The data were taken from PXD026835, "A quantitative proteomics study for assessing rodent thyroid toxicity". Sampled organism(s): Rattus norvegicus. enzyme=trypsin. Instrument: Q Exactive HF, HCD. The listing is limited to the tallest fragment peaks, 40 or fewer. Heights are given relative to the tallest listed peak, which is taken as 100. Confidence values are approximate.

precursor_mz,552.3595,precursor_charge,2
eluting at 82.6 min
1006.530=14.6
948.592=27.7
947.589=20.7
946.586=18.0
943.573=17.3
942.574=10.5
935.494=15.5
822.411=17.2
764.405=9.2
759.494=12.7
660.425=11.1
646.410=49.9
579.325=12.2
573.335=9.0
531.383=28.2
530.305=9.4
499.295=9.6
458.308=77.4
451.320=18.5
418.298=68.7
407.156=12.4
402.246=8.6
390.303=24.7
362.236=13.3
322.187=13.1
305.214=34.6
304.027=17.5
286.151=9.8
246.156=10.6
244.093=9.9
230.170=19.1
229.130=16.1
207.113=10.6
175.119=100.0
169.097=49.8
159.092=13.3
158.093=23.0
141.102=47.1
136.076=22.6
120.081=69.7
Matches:
  [+304.2071]-LLDIVAR (prob. 0.99)
Modifications: a TMTpro tag on the N-terminus
Formula: C44[13C]7H91N11[15N]2O13
Error: +0.9 ppm
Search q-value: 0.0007
Stretches of unproven order: none
Annotation:
- 175.119: y1
- 458.308: y4
- 418.298: b1
- 646.410: b3
- 305.214: intact tag
- 531.383: b2
- 390.303: a1
- 158.093: y1-NH3
- 229.130: y2-NH3
- 759.494: b4
- 246.156: y2
- 573.335: y5